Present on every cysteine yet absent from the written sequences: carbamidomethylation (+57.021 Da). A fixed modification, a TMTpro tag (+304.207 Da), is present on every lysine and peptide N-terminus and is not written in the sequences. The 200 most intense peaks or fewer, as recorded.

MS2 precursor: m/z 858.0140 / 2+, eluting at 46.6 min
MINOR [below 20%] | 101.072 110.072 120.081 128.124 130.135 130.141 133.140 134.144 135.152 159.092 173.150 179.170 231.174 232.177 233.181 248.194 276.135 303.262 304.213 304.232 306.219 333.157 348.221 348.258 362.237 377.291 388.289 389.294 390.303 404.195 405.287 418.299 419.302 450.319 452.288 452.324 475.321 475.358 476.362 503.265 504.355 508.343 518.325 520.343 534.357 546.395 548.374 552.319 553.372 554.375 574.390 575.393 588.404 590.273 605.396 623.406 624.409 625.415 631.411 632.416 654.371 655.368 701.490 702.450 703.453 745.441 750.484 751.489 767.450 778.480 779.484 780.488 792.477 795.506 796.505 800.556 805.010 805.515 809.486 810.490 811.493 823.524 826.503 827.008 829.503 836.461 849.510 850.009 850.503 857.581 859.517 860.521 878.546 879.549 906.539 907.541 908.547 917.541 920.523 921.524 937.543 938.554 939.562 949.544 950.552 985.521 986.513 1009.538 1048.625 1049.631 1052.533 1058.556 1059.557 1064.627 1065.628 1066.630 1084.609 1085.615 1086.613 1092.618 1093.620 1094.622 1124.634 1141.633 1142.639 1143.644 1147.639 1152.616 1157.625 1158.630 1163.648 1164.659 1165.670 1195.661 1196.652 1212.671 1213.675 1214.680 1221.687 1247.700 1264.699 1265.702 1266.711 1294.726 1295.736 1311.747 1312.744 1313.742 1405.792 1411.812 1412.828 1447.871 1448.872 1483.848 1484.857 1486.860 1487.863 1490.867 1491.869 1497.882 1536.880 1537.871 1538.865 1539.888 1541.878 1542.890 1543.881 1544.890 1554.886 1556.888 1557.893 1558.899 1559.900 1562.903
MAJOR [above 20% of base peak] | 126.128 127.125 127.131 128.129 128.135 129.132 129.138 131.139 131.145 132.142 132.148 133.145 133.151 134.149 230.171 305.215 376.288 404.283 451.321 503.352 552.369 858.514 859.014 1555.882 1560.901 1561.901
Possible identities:
1. VVAGFQWATK, firm
Modified residues: only the fixed ones | Formula: C69[13C]14H129N15[15N]4O19 | Calculated mass: 1714.0063 Da | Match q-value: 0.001 | Taxon: Homo sapiens | Observed mass: 1714.013 Da | Order taken from the database: none
Peak annotations: imm. Q at 101.072 | imm. F at 120.081 | tag reporter at 126.128 | tag reporter at 127.125 | tag reporter at 127.131 | tag reporter at 128.124 | tag reporter at 128.129 | tag reporter at 128.135 | tag reporter at 129.132 | tag reporter at 129.138 | tag reporter at 130.135 | tag reporter at 130.141 | tag reporter at 131.139 | tag reporter at 131.145 | tag reporter at 132.142 | tag reporter at 132.148 | tag reporter at 133.140 | tag reporter at 133.145 | tag reporter at 133.151 | tag reporter at 134.144 | tag reporter at 134.149 | tag reporter at 135.152 | imm. W at 159.092 | int. FQ at 276.135 | tag ion at 305.215 | tag ion isotope at 306.219 | int. GFQ at 333.157 | a1 at 376.288 | a1 isotope at 377.291 | int. AGFQ at 404.195 | b1 at 404.283 | b1 isotope at 405.287 | y1 at 451.321 | y1 isotope at 452.324 | a2 at 475.358 | a2 isotope at 476.362 | b2 at 503.352 | b2 isotope at 504.355 | y2-H2O at 534.357 | a3 at 546.395 | y2 at 552.369 | y2 isotope at 553.372 | y2 2nd isotope at 554.375 | b3 at 574.390 | b3 isotope at 575.393 | y3-H2O at 605.396 | y3 at 623.406 | y3 isotope at 624.409 | y3 2nd isotope at 625.415 | b4 at 631.411 | b4 isotope at 632.416 | a5 at 750.484 | a5 isotope at 751.489 | b5 at 778.480 | b5 isotope at 779.484 | b5 2nd isotope at 780.488 | y4 at 809.486 | y4 isotope at 810.490 | y4 2nd isotope at 811.493 | a6 at 878.546 | b6 at 906.539 | b6 isotope at 907.541 | b6 2nd isotope at 908.547 | y5-NH3 at 920.523 | y5-NH3 isotope at 921.524 | y5 at 937.543 | a7 at 1064.627 | y6 at 1084.609 | b7 at 1092.618 | y7 at 1141.633 | b8 at 1163.648 | y8 at 1212.671 | b9 at 1264.699 | y9 at 1311.747

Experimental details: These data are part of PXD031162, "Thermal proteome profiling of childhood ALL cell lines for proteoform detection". This sample is of Homo sapiens origin. Recorded for this sample: material: cells; health: childhood B cell precursor acute lymphoblastic leukemia; extract: soluble protein after heat treatment; fraction: 56. Protein digestion was performed with trypsin. The measurements used Q Exactive HF as the mass spectrometer and HCD for fragmentation.